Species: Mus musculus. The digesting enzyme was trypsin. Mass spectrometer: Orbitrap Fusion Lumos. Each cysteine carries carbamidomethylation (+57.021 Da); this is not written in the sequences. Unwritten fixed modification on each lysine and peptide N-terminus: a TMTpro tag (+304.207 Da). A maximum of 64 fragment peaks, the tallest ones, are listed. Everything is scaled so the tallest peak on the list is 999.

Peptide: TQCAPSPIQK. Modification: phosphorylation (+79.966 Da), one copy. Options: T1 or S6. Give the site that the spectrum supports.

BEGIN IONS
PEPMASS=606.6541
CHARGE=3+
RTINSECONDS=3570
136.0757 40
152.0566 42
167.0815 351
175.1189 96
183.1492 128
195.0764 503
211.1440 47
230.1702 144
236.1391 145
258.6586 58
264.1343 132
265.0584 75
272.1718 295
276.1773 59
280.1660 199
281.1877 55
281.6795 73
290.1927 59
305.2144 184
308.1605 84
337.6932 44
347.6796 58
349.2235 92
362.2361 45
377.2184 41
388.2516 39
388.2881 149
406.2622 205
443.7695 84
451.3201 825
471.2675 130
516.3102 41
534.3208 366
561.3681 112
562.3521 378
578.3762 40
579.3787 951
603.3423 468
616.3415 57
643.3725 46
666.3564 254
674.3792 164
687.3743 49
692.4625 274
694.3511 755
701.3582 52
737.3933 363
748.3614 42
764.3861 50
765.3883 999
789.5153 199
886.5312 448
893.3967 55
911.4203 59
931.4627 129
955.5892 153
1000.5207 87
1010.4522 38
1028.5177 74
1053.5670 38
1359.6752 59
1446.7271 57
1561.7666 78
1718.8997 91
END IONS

S6 carries the modification: TQCAPS(ph)PIQK. The observation of b2 at 534.3208, b3 at 694.3511 and b4 at 765.3883 is consistent with S6 and inconsistent with T1.

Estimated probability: 99%
What each peak is: internal-PI-28 at 183.1492, internal-PI at 211.1440, internal-PS(ph) at 265.0584, y2-17(2+) at 281.6795, y2(2+) at 290.1927, tag ion at 305.2144, b1 at 406.2622, y1 at 451.3201, b2-18 at 516.3102, b2 at 534.3208, y2-18 at 561.3681, y2-17 at 562.3521, y2 at 579.3787, a3 at 666.3564, y3 at 692.4625, b3 at 694.3511, a4 at 737.3933, b4-17 at 748.3614, b4 at 765.3883, y4 at 789.5153, b6-98 at 931.4627, y6-98 at 955.5892, b7-98 at 1028.5177, y6 at 1053.5670